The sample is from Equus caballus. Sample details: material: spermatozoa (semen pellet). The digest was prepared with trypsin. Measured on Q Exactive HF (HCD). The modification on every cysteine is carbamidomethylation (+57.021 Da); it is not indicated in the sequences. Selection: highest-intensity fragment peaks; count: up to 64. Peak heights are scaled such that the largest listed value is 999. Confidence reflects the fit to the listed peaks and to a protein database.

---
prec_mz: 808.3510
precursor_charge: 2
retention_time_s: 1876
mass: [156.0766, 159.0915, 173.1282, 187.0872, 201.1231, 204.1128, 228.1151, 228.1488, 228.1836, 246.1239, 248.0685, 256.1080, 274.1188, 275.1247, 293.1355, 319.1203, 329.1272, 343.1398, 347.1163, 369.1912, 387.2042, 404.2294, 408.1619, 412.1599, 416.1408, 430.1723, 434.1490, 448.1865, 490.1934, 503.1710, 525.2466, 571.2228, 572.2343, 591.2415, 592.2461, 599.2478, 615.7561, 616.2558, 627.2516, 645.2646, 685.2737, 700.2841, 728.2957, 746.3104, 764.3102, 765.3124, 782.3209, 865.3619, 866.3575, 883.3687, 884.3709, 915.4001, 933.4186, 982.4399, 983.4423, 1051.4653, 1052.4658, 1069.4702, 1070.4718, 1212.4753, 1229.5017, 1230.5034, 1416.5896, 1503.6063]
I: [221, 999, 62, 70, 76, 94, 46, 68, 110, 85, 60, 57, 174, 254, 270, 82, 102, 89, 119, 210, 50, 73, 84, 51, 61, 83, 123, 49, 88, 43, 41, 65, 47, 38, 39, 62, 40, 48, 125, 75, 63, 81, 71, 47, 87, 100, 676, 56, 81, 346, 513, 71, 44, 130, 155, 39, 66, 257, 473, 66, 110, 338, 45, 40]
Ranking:
1. ISWCSVTPNYDHH: 99%
PTMs: only the fixed ones | Calculated monoisotopic mass: 1614.6885 Da | Precursor mass error: -0.7 ppm | Intensity explained: 63% | Neutral mass: 1614.687 Da
Marked peaks:
159.0915,imm W
782.3209,y_6
883.3687,y_7
293.1355,y_2
1069.4702,y_9
275.1247,y_2-H2O
156.0766,y_1
369.1912,b_3-H2O
274.1188,internal-SW
983.4423,y_8 iso1
982.4399,y_8
627.2516,internal-PNYDH
434.1490,internal-SWC
347.1163,internal-WC
1229.5017,y_10
490.1934,internal-PNYD
764.3102,y_6-H2O
246.1239,internal-SW-CO
408.1619,y_3
319.1203,internal-WC-CO
201.1231,b_2
1212.4753,y_10-NH3
571.2228,y_4
685.2737,y_5
173.1282,a_2
416.1408,internal-SWC-H2O
248.0685,internal-CS
256.1080,internal-SW-H2O
865.3619,y_7-H2O
387.2042,b_3
448.1865,internal-CSVT
616.2558,b_5-H2O
1051.4653,y_9-H2O